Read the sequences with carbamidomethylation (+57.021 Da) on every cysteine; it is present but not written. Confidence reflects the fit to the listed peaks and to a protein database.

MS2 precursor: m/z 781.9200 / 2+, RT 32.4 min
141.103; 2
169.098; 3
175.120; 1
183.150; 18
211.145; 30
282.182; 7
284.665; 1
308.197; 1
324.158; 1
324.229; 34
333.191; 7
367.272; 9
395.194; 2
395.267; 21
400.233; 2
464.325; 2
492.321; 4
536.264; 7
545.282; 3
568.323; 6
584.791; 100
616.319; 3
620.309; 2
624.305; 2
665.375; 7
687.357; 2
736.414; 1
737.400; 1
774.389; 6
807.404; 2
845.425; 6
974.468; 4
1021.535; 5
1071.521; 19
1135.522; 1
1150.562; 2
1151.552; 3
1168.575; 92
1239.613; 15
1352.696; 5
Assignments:
m/z 175.12: y1
m/z 545.28: y6
m/z 616.32: y7
m/z 687.36: y8
m/z 774.39: y9
m/z 845.43: y10
m/z 974.47: y11
m/z 1071.52: y12
m/z 536.26: y12^2+
m/z 1168.58: y13
m/z 584.79: y13^2+
m/z 1239.61: y14
m/z 620.31: y14^2+
m/z 1352.70: y15
m/z 211.15: b2
m/z 324.23: b3
m/z 395.27: b4
m/z 492.32: b5
m/z 1150.56: y13-H2O
m/z 1151.55: y13-NH3
m/z 183.15: a2
m/z 367.27: a4
m/z 464.33: a5
m/z 141.10: internal AP-CO
m/z 169.10: internal AP
m/z 282.18: internal LAP
m/z 324.16: internal PPE
m/z 395.19: internal APPE
Call: PLLAPPEASAAGGAQGR (99%)
Molecular formula: C67H111N21O22
Calculated monoisotopic mass: 1561.8213 Da
Mass error: +2.7 ppm
Bond coverage: 11 of 16
Source protein: Photoreceptor-specific nuclear receptor (NR2E3, Q9Y5X4)
Residues: 276-292
Organism: Homo sapiens
Measured neutral mass: 1561.825 Da
Residues whose order the peaks leave open: P1-L2, G12-G16

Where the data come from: The origin of the sample is Homo sapiens. Fragmentation technique: HCD.